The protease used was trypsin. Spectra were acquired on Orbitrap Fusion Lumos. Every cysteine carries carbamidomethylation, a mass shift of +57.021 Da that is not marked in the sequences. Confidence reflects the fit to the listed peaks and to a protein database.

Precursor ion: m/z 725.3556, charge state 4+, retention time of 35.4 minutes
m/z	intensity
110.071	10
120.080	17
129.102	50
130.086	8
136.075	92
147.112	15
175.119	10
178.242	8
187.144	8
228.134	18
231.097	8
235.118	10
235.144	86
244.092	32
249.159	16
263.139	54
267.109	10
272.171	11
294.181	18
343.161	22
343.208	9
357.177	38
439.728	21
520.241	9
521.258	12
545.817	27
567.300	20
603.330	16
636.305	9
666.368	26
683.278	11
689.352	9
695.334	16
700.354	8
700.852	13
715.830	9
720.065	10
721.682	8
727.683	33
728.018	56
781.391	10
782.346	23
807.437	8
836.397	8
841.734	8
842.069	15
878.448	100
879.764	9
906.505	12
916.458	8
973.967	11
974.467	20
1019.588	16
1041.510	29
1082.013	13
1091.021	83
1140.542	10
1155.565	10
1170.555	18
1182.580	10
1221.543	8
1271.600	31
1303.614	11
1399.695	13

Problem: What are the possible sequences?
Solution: {"VYINEVPHDDAFVKTEYPDVSHAPR": "firm"}

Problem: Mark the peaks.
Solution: imm. H 110.071, imm. F 120.080, imm. Y 136.075, y(1) 175.119, internal IN 228.134, internal TE 231.097, internal PH 235.118, a(2) 235.144, internal NE 244.092, b(2) 263.139, y(2) 272.171, internal NEV 343.161, y(3) 343.208, internal INE 357.177, y(8)(2+) 439.728, internal YINE 520.241, y(9)(2+) 521.258, y(5) 567.300, y(11)(2+) 636.305, y(6) 666.368, internal PHDDAF 683.278, y(18)(3+) 695.334, y(12)(2+) 700.354, y(12)(2+) isotope 700.852, y(19)(3+) 727.683, y(19)(3+) isotope 728.018, y(7) 781.391, y(22)(3+) 841.734, y(22)(3+) isotope 842.069, y(8) 878.448, y(16)(2+) 916.458, y(17)(2+) 973.967, y(17)(2+) isotope 974.467, y(9) 1041.510, y(19)-H2O(2+) 1082.013, y(19)(2+) 1091.021, y(10) 1170.555, y(11) 1271.600, y(12) 1399.695

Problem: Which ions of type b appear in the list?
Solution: b2.